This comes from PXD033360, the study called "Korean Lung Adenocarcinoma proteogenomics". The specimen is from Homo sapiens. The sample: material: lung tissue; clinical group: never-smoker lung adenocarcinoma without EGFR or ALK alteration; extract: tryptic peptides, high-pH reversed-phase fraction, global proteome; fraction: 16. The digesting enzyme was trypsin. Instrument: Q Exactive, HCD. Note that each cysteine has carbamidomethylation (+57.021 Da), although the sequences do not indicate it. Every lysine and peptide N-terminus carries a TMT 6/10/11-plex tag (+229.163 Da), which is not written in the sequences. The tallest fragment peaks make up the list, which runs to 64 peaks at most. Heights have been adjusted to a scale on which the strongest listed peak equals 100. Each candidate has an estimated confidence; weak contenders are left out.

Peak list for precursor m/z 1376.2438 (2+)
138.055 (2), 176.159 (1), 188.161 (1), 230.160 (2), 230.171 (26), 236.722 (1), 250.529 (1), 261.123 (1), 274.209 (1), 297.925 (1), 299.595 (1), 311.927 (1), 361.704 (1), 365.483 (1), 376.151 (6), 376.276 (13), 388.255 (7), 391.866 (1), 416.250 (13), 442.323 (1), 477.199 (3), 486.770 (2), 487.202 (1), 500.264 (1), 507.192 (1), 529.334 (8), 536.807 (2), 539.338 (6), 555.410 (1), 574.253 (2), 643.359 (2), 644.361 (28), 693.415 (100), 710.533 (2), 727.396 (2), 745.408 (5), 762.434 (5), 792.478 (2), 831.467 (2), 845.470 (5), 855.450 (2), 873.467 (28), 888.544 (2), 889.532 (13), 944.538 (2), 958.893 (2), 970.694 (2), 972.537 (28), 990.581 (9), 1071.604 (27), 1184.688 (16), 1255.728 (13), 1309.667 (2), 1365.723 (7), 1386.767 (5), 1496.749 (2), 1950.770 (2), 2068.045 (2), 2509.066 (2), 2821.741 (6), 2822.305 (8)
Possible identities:
1. WLDTQVVLAMPYDTPVPGYK	99%
Chemical formula: C124[13C]8H201N25[15N]2O34S | Calculated mass: 2750.4759 Da | Precursor error: -1.0 ppm | Intensity explained: 86% | Bond coverage: 16 of 19 | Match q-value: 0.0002 | Protein match: Glycogen phosphorylase, brain form (PYGB, P11216) | Species: Homo sapiens | Neutral mass: 2750.473 Da | Residues the ladder does not order: P11-D13, P17-G18
Fragment annotation:
138.055 2 ?
176.159 1 ?
188.161 1 ?
230.160 2 ?
230.171 26 cleaved tag
236.722 1 ?
250.529 1 ?
261.123 1 int PY
274.209 1 ?
297.925 1 ?
299.595 1 ?
311.927 1 ?
361.704 1 ?
365.483 1 ?
376.151 6 int PYD
376.276 13 y(1)
388.255 7 a(1)
391.866 1 ?
416.250 13 b(1)
442.323 1 ?
477.199 3 int PYDT
486.770 2 ?
487.202 1 ?
500.264 1 ?
507.192 1 int MPYD
529.334 8 b(2)
536.807 2 ?
539.338 6 y(2)
555.410 1 ?
574.253 2 int PYDTP
643.359 2 ?
644.361 28 b(3)
693.415 100 y(4)
710.533 2 ?
727.396 2 b(4)-H2O
745.408 5 b(4)
762.434 5 ?
792.478 2 y(5)
831.467 2 ?
845.470 5 a(5)
855.450 2 b(5)-H2O
873.467 28 b(5)
888.544 2 ?
889.532 13 y(6)
944.538 2 a(6)
958.893 2 ?
970.694 2 ?
972.537 28 b(6)
990.581 9 y(7)
1071.604 27 b(7)
1184.688 16 b(8)
1255.728 13 b(9)
1309.667 2 ?
1365.723 7 y(10)
1386.767 5 b(10)
1496.749 2 ?
1950.770 2 ?
2068.045 2 ?
2509.066 2 ?
2821.741 6 ?
2822.305 8 ?